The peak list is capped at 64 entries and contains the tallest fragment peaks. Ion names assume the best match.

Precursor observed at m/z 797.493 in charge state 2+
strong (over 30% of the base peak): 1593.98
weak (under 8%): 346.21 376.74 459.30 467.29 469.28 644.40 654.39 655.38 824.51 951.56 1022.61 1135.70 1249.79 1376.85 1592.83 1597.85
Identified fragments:
* 346.21 = y4
* 459.30 = y5 +L
* 1022.61 = b10
* 1135.70 = b11 +L
* 1376.85 = b14 +LGA
* 654.39 = y14-NH3²⁺
* 467.29 = b9-H2O²⁺
* 644.40 = b13-H2O²⁺
* 1593.98 = prec
Proposed sequence: RLAIQLGAQALLGAAK (high)
Chemical formula: C71H128N22O19
Calculated mass: 1592.9726 Da
Explained intensity: 89%
Bond coverage: 4 of 15
Source protein: Pyrroline-5-carboxylate reductase 2 (PYCR2, Q96C36)
Protein positions: 200-215
Species: Homo sapiens
Precursor neutral mass: 1592.971 Da
Residues whose order the peaks leave open: R1-A10, G13-A14, A15-K16

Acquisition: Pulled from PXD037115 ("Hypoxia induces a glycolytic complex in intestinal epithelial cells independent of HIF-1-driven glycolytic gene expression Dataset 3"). The sample material stems from Homo sapiens. Experimental condition: strain: Caco-2; material: cells. For digestion, trypsin was used. Data acquired on Q Exactive. Fragments with a clear isotope pattern were recalculated as singly charged ions.